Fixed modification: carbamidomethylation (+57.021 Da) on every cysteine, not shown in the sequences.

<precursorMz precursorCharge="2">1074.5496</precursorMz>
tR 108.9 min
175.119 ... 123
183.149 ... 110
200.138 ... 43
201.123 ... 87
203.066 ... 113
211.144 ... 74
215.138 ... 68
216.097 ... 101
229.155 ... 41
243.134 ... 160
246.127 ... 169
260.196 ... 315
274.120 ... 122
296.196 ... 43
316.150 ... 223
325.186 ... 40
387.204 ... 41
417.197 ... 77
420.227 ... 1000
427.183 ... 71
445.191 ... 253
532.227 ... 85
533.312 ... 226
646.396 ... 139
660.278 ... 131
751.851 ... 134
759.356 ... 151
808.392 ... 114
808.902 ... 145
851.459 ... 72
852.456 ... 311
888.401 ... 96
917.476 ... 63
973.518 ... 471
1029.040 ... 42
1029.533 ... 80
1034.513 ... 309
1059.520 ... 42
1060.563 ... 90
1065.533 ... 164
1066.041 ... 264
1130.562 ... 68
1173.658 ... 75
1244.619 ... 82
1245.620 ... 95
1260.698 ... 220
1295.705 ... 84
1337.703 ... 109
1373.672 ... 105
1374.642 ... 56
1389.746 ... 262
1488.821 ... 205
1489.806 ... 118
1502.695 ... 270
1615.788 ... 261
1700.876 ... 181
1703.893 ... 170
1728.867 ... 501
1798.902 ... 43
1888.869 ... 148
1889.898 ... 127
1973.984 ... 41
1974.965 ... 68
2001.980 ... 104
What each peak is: {"int SL": 201.123, "b2": 203.066, "int LE-CO": 215.138, "int SQ": 216.097, "int LE": 243.134, "int IC-CO": 246.127, "y2": 260.196, "int IC": 274.120, "b3": 316.150, "int LIC": 387.204, "a4": 417.197, "y3": 420.227, "b4-H2O": 427.183, "b4": 445.191, "b5": 532.227, "y4": 533.312, "y5": 646.396, "b6": 660.278, "b13^2+": 751.851, "b7": 759.356, "b14^2+": 808.392, "y14^2+": 852.456, "b8": 888.401, "y16^2+": 973.518, "y8": 1060.563, "parent-H2O^2+": 1065.533, "parent-NH3^2+": 1066.041, "y9": 1173.658, "b11": 1244.619, "b11 isotope": 1245.620, "y10": 1260.698, "b12": 1373.672, "y11": 1389.746, "y12": 1488.821, "b13": 1502.695, "b14": 1615.788, "a15": 1700.876, "y14": 1703.893, "b15": 1728.867, "b16": 1888.869, "a17": 1973.984, "b17": 2001.980}
Best match: SDLESQVESLREELICLK
Match confidence: very strong
Alternatives: none
Mods: only the fixed ones
Chemical formula: C90H154N24O34S
Share of listed intensity explained: 81%
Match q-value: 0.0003
Taxon: Homo sapiens
Residues whose order the peaks leave open: S1-D2

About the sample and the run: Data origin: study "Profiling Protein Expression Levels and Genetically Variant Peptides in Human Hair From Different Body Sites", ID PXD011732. The specimen is from Homo sapiens. Enzymatic digestion was performed using trypsin. Instrument: Q Exactive; fragmentation: HCD.